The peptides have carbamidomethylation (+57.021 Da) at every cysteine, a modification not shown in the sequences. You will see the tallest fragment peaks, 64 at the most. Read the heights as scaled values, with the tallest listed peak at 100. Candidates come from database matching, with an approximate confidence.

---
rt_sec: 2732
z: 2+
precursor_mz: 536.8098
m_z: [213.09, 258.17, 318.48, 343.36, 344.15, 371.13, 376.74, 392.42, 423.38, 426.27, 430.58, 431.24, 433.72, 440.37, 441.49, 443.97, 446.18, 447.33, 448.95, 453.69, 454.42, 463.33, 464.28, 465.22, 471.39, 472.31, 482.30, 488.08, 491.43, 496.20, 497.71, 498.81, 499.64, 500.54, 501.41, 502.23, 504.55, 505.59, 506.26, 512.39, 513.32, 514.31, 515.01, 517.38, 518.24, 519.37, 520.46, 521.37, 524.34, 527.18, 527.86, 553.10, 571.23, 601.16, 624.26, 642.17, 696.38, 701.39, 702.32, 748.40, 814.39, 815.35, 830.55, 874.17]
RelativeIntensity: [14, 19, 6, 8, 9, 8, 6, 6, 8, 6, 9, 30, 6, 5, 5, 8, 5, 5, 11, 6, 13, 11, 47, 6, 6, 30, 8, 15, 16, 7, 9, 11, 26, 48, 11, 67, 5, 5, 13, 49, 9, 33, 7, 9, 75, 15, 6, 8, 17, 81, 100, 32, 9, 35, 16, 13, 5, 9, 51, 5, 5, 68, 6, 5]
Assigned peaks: 258.17 (b(3)) | 344.15 (y(2)) | 371.13 (b(4)) | 431.24 (y(3)) | 472.31 (b(5)) | 502.23 (y(4)) | 527.86 (precursor-H2O++) | 571.23 (b(6)) | 601.16 (y(5)) | 624.26 (b(7)-H2O) | 642.17 (b(7)) | 702.32 (y(6)) | 815.35 (y(7))
Interpretation: TGVLTVASYR(+6) (0.99)
Calculated mass: 1071.6020 Da
Precursor error: +2.8 ppm
Intensity explained: 38%
Backbone bonds with an ion: 6 of 9
From protein: Prolyl 4-hydroxylase subunit alpha-2 (P4ha2, Q60716)
Protein positions: 373-382
Protein's organism: Mus musculus
Measured neutral mass: 1071.605 Da

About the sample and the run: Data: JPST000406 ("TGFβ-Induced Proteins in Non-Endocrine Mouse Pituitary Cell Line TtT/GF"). This one is from Mus musculus. Sample details: strain: TtT/GF; material: cultured cells; silac mix: vehicle (light) and SB431542 TGFβ receptor I inhibitor (heavy); fraction: fraction 20. Digestion: trypsin. Note that the instrument was LTQ Orbitrap. Fragment masses are of low resolution, good to about 0.5 m/z.